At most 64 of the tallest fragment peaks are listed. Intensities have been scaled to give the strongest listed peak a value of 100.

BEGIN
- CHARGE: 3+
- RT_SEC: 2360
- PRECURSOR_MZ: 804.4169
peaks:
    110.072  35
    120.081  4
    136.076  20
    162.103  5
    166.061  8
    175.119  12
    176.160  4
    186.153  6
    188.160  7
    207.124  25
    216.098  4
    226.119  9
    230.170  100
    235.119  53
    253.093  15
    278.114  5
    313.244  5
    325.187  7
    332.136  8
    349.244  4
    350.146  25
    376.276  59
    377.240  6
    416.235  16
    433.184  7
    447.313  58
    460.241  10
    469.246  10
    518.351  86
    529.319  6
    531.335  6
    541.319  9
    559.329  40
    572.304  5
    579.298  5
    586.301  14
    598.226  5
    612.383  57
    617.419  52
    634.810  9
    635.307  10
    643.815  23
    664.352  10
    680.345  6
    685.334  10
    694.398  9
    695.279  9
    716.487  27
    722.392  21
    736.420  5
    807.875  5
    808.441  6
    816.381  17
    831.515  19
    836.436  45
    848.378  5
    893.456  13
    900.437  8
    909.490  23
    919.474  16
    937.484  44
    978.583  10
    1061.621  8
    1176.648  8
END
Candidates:
1. (tmt)-TK(succ)YNTPHDM(ox)FDVVAAK(tmt) [good]
PTMs: a TMT 6/10/11-plex tag on the N-terminus, succinylation on K2, oxidation on M9 and a TMT 6/10/11-plex tag on K16 | Chemical formula: C102[13C]8H169N23[15N]2O33S | Error: +1.8 ppm | Explained intensity: 78% | Cleavages seen: 13 of 15 | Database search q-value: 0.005 | From protein: Nebulin (Neb, A0A571BF58) | Species: Mus musculus | Measured neutral mass: 2410.229 Da | Order taken from the database: T1-K2, P6-H7
Labelled peaks:
376.276	y1
447.313	y2
518.351	y3
617.419	y4
716.487	y5
831.515	y6
978.583	y7
559.329	b2
722.392	b3
836.436	b4
937.484	b5
469.246	b5 2+
586.301	b7 2+
643.815	b8 2+
848.378	b11 2+
1061.621	y8-CH4SO
1176.648	y9-CH4SO
680.345	y10-H2O 2+
541.319	b2-H2O
919.474	b5-H2O
460.241	b5-H2O 2+
634.810	b8-H2O 2+
635.307	b8-NH3 2+
531.335	a2
694.398	a3
808.441	a4
909.490	a5
207.124	int. PH-CO
216.098	int. NT
235.119	int. PH
253.093	int. HD
278.114	int. YN
350.146	int. PHD
110.072	H immonium
120.081	F immonium
136.076	Y immonium
230.170	tag ion

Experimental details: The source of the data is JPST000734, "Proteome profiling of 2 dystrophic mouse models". The analysed material came from Mus musculus. Sample conditions: strain: C57BL/6 background; material: tibialis anterior muscle; health: mixed: healthy and Duchenne muscular dystrophy models; time: 80 weeks of age; multiplexed genotypes: wild type, mdx, mdx52 (3 mice each); fraction: IEF fraction 48. Proteins were cut into peptides with trypsin. Acquired on Q Exactive with HCD.